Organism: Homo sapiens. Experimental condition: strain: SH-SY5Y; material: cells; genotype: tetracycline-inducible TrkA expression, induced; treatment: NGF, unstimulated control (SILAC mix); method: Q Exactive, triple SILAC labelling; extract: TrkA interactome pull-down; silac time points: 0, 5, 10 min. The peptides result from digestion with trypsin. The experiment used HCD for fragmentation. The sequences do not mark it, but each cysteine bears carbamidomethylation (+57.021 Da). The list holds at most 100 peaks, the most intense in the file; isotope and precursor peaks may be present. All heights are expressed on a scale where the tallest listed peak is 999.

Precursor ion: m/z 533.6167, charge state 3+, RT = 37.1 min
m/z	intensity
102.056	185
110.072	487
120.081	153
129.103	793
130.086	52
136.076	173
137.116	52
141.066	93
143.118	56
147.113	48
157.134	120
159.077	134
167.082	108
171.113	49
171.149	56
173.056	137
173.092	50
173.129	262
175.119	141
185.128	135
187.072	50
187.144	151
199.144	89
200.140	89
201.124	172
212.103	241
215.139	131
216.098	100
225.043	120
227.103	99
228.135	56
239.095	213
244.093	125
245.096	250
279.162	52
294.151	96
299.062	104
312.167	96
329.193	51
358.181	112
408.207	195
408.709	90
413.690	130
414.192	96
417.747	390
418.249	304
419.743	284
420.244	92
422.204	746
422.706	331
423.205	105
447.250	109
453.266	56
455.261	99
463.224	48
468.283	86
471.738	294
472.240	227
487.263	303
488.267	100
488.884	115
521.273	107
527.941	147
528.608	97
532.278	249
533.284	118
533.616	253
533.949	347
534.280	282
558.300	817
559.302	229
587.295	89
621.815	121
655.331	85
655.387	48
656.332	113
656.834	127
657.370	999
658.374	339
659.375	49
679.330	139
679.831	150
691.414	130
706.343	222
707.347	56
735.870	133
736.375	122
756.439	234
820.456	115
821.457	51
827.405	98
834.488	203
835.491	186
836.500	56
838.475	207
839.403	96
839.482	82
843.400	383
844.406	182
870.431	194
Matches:
1) KLDYGQ[Deamidated]HVVAGTPGR - secure
Formula: C70H111N21O22 | Theoretical neutral mass: 1597.8213 Da | Precursor mass error: +4.4 ppm | Bonds covered: 10 of 14 | Organism: Homo sapiens | Precursor neutral mass: 1597.828 Da | Order not fixed by the main ion series: Y4-Q6, G11-T12, P13-G14
Assigned peaks:
| m/z | ion |
|---|---|
| 110.072 | Imm-H |
| 136.076 | Imm-Y |
| 141.066 | int GT-H2O |
| 143.118 | int VA-CO |
| 159.077 | int GT |
| 171.113 | int VA |
| 171.149 | int VV-CO |
| 175.119 | y1 |
| 187.072 | int GQ[Deamidated] |
| 199.144 | int VV |
| 228.135 | int VAG |
| 312.167 | y3-NH3 |
| 329.193 | y3 |
| 413.690 | b7-NH3 2+ |
| 414.192 | b7-NH3 2+ isotope |
| 422.204 | b7 2+ |
| 422.706 | b7 2+ isotope |
| 423.205 | b7 2+ 2nd isotope |
| 447.250 | y9 2+ |
| 463.224 | b8-NH3 2+ |
| 471.738 | b8 2+ |
| 472.240 | b8 2+ isotope |
| 487.263 | y5 |
| 488.267 | y5 isotope |
| 521.273 | b9 2+ |
| 527.941 | precursor-NH3 3+ |
| 533.616 | precursor 3+ |
| 533.949 | precursor 3+ isotope |
| 534.280 | precursor 3+ 2nd isotope |
| 558.300 | y6 |
| 559.302 | y6 isotope |
| 621.815 | y12 2+ |
| 657.370 | y7 |
| 658.374 | y7 isotope |
| 659.375 | y7 2nd isotope |
| 679.330 | y13 2+ |
| 679.831 | y13 2+ isotope |
| 706.343 | b6 |
| 707.347 | b6 isotope |
| 735.870 | y14 2+ |
| 736.375 | y14 2+ isotope |
| 756.439 | y8 |
| 843.400 | b7 |
| 844.406 | b7 isotope |